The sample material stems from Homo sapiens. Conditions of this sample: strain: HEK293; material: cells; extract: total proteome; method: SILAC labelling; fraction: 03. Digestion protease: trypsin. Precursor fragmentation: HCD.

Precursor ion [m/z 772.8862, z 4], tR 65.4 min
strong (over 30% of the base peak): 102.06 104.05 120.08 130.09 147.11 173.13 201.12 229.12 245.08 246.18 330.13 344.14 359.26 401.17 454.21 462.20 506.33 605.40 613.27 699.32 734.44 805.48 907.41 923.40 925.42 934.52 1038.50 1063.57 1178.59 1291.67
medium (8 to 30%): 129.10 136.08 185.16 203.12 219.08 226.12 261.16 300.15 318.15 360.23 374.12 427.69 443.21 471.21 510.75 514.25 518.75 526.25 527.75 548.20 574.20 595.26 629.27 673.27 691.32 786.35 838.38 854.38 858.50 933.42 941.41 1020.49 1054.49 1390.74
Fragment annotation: 102.06 imm. E, 104.05 imm. M, 120.08 imm. F, 129.10 y1-H2O, 130.09 y1-NH3, 147.11 y1, 173.13 int(SI-CO), 201.12 int(SI), 203.12 a2, 219.08 int(AM(ox)), 226.12 int(PQ), 229.12 int(LD), 245.08 int(DE), 246.18 y2, 261.16 int(FI), 300.15 int(AEV), 318.15 int(VAM(ox)), 330.13 int(DDV), 344.14 int(LDD), 359.26 y3, 360.23 int(VFI), 374.12 int(DEE), 401.17 int(DDVA), 443.21 int(LDDV), 454.21 b9-H2O(2+), 506.33 y4, 510.75 b10-H2O(2+), 526.25 b5, 595.26 b6-H2O, 605.40 y5, 613.27 b6, 691.32 b13(2+), 734.44 y6, 805.48 y7, 838.38 b8, 907.41 b9-H2O, 925.42 b9, 934.52 y8, 1020.49 b10-H2O, 1038.50 b10, 1063.57 y9, 1178.59 y10, 1291.67 y11, 1390.74 y12
Best hit: VMAHSSPQSILDDVAM(ox)VLDEEAEVFIVK [80%]; alternatively VM(ox)AHSSPQSILDDVAMVLDEEAEVFIVK [15%]
Protein: RNA-binding protein 25 (RBM25, P49756)
Location: 798-825
Protein's organism: Homo sapiens
Precursor neutral mass: 3087.516 Da